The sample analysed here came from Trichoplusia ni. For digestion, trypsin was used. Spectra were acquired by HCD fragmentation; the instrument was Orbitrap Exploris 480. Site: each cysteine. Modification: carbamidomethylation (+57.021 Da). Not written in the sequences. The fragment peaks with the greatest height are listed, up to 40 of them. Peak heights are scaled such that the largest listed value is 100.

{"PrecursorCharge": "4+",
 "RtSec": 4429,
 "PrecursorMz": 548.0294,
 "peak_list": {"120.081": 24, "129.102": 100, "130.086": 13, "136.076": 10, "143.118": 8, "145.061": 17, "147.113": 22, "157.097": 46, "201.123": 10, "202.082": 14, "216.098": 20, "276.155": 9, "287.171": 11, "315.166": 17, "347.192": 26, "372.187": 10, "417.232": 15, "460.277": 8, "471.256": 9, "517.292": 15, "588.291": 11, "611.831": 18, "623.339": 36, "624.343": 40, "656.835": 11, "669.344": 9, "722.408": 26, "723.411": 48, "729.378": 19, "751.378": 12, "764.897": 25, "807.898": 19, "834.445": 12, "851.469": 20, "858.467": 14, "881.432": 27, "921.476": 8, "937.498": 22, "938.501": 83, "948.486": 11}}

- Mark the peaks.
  {"y1+": 147.113, "y2+": 276.155, "y7+": 858.467, "y10++": 611.831, "y11++": 669.344, "y13++": 807.898, "y14++": 881.432, "b2+": 145.061, "b3+": 202.082, "b4+": 315.166, "y1-H2O+": 129.102, "y1-NH3+": 130.086, "y5-NH3+": 588.291, "a4+": 287.171, "immonium F": 120.081, "immonium Y": 136.076}

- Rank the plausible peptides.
  #1 SGGLIFNYDHNIPRVETEK, confident, 99%

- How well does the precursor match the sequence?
  Calc. m/z 548.0301, error -1.3 ppm.

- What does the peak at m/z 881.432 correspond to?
  The peak at m/z 881.432 comes from y14++, that is, the last 14 residues (FNYDHNIPRVETEK), charge 2+.

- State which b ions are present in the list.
  b2, b3 and b4.